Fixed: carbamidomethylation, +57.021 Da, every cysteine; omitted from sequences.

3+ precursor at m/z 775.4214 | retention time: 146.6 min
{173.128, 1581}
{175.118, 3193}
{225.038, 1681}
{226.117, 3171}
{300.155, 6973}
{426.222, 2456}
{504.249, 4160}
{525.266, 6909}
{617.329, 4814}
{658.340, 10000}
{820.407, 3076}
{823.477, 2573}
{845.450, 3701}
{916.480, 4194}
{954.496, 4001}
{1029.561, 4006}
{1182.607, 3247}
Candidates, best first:
#1 VTDKDVPQALDILADILQNSR (confidence 90%)
Modifications: none; Formula: C100H170N28O35; Calculated mass: 2323.2383 Da; Mass error: +1.7 ppm; Matched intensity: 86%; Cleavages seen: 9 of 20
What each peak is: 173.128 [a2], 175.118 [y1], 226.117 [int(PQ)], 300.155 [int(ALD)], 504.249 [y4], 525.266 [int(PQALD)], 617.329 [y5], 658.340 [b6], 845.450 [y7], 916.480 [y8], 954.496 [b9], 1029.561 [y9], 1182.607 [b11]

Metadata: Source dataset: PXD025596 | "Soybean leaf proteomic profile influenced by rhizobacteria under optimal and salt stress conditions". The sample was sourced from Glycine max. The sample: material: leaf; setting: growth chamber, vermiculite; time: 28 days after planting. The digestion used trypsin. The mass spectrometer used for acquisition was Q Exactive HF.